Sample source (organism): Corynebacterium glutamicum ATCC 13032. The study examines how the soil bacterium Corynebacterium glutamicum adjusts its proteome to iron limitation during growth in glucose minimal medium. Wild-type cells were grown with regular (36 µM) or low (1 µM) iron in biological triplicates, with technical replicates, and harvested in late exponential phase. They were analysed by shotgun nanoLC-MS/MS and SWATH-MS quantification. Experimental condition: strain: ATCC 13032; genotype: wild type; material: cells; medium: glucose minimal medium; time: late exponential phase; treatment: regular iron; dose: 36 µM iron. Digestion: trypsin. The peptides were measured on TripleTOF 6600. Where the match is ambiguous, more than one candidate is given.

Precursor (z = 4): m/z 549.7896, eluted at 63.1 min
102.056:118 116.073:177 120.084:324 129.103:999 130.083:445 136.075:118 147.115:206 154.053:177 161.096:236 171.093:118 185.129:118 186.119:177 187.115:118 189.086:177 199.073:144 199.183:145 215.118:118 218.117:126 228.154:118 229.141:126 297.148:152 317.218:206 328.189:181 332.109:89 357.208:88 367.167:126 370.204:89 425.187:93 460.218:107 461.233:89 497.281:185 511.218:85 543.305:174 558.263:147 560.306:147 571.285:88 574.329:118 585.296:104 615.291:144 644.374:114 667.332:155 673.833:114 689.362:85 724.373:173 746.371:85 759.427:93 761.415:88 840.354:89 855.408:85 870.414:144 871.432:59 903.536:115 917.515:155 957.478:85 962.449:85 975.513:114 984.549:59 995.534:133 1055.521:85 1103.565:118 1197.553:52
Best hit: TSESGKLFGSVKTDDIVDAVK
Confidence in the match: good, 90%
PTMs: none | Formula: C95H158N24O35 | Calculated monoisotopic mass: 2195.1321 Da | Error: -1.3 ppm | Share of listed intensity explained: 29% | Protein's organism: Corynebacterium glutamicum | Neutral mass: 2195.129 Da | Order taken from the database: T1-S2, E3-K12, T13-D14, D15-D18, A19-V20
Interpreted peaks: 102.056 = imm E, 120.084 = imm F, 129.103 = y1-H2O+, 147.115 = y1+, 189.086 = b2+, 317.218 = y3+, 543.305 = y10-H2O++, 759.427 = y7+, 957.478 = y9-H2O+, 975.513 = y9+, 995.534 = y19-H2O++